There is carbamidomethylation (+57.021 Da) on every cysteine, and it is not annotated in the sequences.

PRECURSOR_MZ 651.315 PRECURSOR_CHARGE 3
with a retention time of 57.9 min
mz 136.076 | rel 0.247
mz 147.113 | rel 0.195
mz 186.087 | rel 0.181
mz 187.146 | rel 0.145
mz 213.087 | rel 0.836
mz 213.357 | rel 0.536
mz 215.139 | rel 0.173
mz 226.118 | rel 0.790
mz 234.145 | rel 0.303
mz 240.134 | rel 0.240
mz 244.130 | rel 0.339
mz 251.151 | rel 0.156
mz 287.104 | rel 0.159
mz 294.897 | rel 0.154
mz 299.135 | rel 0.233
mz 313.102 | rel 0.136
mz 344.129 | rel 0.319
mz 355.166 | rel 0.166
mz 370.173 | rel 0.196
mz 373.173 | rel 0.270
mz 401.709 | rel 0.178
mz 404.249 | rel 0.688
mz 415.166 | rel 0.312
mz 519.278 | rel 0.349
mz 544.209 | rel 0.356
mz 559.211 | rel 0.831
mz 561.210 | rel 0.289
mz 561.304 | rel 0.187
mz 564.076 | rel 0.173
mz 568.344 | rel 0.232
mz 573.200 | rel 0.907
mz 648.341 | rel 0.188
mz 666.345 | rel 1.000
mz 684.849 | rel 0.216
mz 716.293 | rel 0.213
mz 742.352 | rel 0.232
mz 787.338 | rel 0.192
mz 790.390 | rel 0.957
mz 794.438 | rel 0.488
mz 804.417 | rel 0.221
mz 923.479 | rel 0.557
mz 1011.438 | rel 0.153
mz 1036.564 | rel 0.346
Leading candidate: SDK(ac)PDMAEIEKFDK(ac)SK
Reliability: likely
Also possible: (ac)-SDKPDMAEIEKFDK(ac)SK (long shot)
From protein: Thymosin beta-4 (TMSB4X, P62328); Position in protein: 2-17; Protein's organism: Homo sapiens; Neutral mass: 1950.923 Da
Annotation for the first candidate: 666.345 = y(5), 790.390 = y(13)^2+, 213.087 = internal PD, 404.249 = y(3), 923.479 = y(7), 794.438 = y(6), 544.209 = internal PDMAE, 519.278 = y(4), 1036.564 = y(8), 344.129 = internal PDM, 415.166 = internal PDMA, 234.145 = y(2), 373.173 = b(3), 716.293 = b(6), 147.113 = y(1), 787.338 = b(7), 648.341 = y(5)-H2O, 561.304 = internal KFDK(ac), 355.166 = b(3)-H2O, 1011.438 = b(9)-H2O

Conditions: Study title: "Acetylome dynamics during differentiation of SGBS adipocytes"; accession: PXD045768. The sample originates from Homo sapiens. The study follows how protein lysine acetylation changes as human SGBS preadipocytes differentiate into mature adipocytes. Cells were sampled at the start of differentiation (day 0), at an intermediate stage (day 6) and at the end (day 12), in triplicate. Acetylated peptides were enriched and measured by label-free proteomics alongside the complementary proteome. Recorded for this sample: strain: SGBS; material: differentiating adipocytes (cells); treatment: adipogenic differentiation; extract: acetyl-lysine immunoaffinity enriched peptides. Peptides were produced with trypsin as the protease. The experiment used Q Exactive HF as its mass spectrometer.